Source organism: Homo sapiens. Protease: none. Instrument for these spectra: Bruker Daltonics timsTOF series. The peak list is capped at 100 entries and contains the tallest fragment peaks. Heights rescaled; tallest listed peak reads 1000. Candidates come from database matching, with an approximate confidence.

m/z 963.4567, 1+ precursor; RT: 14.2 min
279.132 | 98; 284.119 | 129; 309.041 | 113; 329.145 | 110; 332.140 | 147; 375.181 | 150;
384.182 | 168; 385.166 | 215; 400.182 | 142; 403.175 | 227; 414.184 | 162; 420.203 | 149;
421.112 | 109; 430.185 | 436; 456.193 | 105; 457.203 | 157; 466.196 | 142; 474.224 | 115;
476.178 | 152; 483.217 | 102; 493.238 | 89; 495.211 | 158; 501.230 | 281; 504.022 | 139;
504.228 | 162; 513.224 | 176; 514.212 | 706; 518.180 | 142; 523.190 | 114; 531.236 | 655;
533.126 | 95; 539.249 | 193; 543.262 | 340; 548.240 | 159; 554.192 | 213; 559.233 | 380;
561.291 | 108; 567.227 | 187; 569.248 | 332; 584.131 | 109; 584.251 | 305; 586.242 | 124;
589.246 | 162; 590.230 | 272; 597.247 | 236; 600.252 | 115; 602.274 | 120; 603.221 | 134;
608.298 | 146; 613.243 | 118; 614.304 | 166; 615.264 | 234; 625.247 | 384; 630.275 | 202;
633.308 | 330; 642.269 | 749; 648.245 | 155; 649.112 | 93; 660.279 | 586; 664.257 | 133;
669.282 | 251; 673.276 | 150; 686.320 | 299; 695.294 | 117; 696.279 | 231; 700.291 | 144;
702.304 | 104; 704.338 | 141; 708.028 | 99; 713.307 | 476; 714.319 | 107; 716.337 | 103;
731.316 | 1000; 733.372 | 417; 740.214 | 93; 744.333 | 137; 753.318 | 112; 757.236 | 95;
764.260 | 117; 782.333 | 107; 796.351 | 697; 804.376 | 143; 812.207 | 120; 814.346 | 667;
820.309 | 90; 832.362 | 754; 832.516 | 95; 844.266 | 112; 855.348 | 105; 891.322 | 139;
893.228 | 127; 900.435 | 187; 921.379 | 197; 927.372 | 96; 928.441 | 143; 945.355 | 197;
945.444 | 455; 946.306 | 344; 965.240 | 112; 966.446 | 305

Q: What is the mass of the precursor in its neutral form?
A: 962.449 Da, i.e. (m/z − 1.00728) × 1.

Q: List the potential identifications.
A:
1. TETAQEATL (0.99)

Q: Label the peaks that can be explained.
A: b7 at 731.316; b8 at 832.362; b6-H2O at 642.269; b5-NH3 at 514.212; b8-H2O at 814.346; b5 at 531.236; b6 at 660.279; b7-H2O at 713.307; precursor-H2O at 945.444; internal ETAQ at 430.185; y7 at 733.372; y5-H2O at 543.262; b4 at 403.175; b4-H2O at 385.166; b5-H2O at 513.224; y6-H2O at 614.304; a4 at 375.181; b3 at 332.140; a8 at 804.376; internal AQEA at 400.182; internal AQE at 329.145; y5 at 561.291; b7-H2O 13C at 714.319; y7-NH3 at 716.337